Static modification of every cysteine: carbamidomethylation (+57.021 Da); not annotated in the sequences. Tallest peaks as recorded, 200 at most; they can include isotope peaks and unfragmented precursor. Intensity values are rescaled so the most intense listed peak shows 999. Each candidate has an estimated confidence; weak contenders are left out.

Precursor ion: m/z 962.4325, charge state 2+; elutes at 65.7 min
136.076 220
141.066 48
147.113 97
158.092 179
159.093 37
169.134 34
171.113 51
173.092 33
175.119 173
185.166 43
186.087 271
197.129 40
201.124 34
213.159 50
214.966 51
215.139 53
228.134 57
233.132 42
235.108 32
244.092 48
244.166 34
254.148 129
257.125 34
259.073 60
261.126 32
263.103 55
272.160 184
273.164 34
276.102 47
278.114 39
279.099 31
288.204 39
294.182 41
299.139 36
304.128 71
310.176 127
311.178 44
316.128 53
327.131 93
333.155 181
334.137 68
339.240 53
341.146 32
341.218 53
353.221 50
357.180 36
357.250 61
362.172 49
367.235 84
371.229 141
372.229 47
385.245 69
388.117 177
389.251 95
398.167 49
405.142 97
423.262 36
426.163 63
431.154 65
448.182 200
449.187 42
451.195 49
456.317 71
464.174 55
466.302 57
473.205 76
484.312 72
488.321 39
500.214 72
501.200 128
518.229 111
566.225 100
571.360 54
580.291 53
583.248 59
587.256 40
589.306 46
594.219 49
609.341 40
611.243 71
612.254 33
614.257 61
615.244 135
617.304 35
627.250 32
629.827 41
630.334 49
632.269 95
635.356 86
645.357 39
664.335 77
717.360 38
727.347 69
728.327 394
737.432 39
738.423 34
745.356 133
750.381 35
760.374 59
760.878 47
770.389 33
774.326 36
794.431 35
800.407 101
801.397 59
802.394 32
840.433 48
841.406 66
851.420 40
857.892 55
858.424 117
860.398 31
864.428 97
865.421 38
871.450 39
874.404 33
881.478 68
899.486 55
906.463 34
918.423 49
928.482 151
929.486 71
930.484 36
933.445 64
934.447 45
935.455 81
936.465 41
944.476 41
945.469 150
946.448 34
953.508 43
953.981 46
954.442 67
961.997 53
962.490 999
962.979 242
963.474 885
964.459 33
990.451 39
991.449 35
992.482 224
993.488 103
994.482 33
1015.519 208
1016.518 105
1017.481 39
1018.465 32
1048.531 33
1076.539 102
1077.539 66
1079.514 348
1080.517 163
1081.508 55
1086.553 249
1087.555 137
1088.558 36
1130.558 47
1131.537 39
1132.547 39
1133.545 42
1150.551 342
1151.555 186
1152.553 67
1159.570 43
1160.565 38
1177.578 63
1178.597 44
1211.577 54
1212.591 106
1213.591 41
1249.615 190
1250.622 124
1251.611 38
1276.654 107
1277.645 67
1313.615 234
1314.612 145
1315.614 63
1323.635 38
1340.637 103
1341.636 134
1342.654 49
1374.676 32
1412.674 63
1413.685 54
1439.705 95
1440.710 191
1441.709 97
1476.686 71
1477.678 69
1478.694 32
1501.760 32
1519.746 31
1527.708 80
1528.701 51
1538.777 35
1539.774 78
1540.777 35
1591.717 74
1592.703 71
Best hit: NAFDYYASGANDM[Oxidation]VTLR
Est. probability: 0.99
Mods: oxidation on M13 | Mass error: +1.9 ppm | Share of listed intensity explained: 35% | Bonds covered: 15 of 16 | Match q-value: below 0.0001 | Protein: Glycolate Oxidase (GOX, D8LDI6) | Position in protein: 43-59 | Order not fixed by the main ion series: N1-A2
Peak labels: 1079.514: y10 | 1150.551: y11 | 186.087: b2 | 1086.553: y11-CH4SO | 1313.615: y12 | 992.482: y9 | 136.076: Y immonium | 1015.519: y10-CH4SO | 448.182: b4 | 1249.615: y12-CH4SO | 1151.555: y11 M+1 | 333.155: b3 | 158.092: a2 | 175.119: y1 | 1080.517: y10 M+1 | 928.482: y9-CH4SO | 1314.612: y12 M+1 | 1087.555: y11-CH4SO M+1 | 1250.622: y12-CH4SO M+1 | 1016.518: y10-CH4SO M+1 | 993.488: y9 M+1 | 864.428: y7 | 389.251: y3 | 635.356: y5 | 935.455: y8 | 1527.708: y14-CH4SO | 1591.717: y14 | 1476.686: y13 | 929.486: y9-CH4SO M+1 | 611.243: b5 | 1477.678: y13 M+1 | 334.137: internal AFD | 1152.553: y11 M+2 | 431.154: b4-NH3 | 426.163: internal FDY | 1315.614: y12 M+2 | 1412.674: y13-CH4SO | 583.248: a5 | 1413.685: y13-CH4SO M+1 | 571.360: y5-CH4SO | 316.128: b3-NH3 | 1528.701: y14-CH4SO M+1 | 594.219: b5-NH3 | 918.423: y8-NH3 | 449.187: b4 M+1 | 936.465: y8 M+1 | 488.321: y4 | 288.204: y2 | 930.484: y9-CH4SO M+2 | 1088.558: y11-CH4SO M+2 | 750.381: y6 | 1478.694: y13 M+2
Likely co-fragmented peptide: IGTLVVETEEDKWIYK, charge 2, m/z 962.01; its peaks: 147.113: y1 | 171.113: b2 | 272.160: b3 | 310.176: y2 | 385.245: b4 | 423.262: y3 | 484.312: b5 | 609.341: y4 | 737.432: y5 | 1340.637: y10 | 1439.705: y11 | 1538.777: y12

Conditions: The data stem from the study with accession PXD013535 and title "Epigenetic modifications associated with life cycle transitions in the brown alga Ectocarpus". Biological source: Ectocarpus siliculosus. Experimental condition: strain: Ec32; material: histones from isolated nuclei; extract: acid-extracted histones, SDS-PAGE gel band, protease digest. The peptides result from digestion with trypsin. Mass spectrometer Q Exactive HF-X, fragmentation HCD.